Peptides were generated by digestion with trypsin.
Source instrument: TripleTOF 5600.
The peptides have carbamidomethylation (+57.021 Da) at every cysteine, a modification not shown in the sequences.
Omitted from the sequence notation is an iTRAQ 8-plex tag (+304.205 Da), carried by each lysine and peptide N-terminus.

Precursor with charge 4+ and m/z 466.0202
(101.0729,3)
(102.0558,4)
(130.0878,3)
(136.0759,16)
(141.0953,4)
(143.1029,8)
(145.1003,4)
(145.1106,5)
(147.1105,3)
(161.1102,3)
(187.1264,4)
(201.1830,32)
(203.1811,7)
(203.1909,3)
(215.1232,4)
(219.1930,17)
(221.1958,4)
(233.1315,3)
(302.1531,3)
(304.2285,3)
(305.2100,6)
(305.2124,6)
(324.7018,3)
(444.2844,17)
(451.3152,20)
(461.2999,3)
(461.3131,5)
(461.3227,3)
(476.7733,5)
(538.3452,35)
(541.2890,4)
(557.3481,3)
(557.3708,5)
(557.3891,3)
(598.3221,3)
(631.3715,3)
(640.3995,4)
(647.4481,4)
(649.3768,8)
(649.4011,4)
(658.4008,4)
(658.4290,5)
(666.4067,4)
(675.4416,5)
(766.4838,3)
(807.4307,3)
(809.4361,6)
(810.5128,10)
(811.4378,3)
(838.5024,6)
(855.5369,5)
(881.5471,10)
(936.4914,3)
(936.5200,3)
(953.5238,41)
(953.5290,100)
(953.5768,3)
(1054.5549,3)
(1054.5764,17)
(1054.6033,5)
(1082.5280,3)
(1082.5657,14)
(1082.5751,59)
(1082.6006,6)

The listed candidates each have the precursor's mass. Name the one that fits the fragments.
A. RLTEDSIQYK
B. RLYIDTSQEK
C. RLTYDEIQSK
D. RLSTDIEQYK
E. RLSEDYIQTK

RLTYDEIQSK, listed as C. Matches among the b and y ions: 4 for A, 2 for B, 9 for C, 2 for D and 2 for E.

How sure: near certain, 99%
Fragment assignments: 451.3152: y1, 538.3452: y2, 666.4067: y3, 461.3131: b1, 675.4416: b3, 838.5024: b4, 953.5290: b5, 1082.5751: b6, 598.3221: b7 2+, 649.3768: y3-NH3, 324.7018: y3-H2O 2+, 557.3708: b2-NH3, 936.4914: b5-NH3, 647.4481: a3, 810.5128: a4, 1054.5764: a6, 101.0729: immonium Q, 102.0558: immonium E, 136.0759: immonium Y, 305.2100: cleaved tag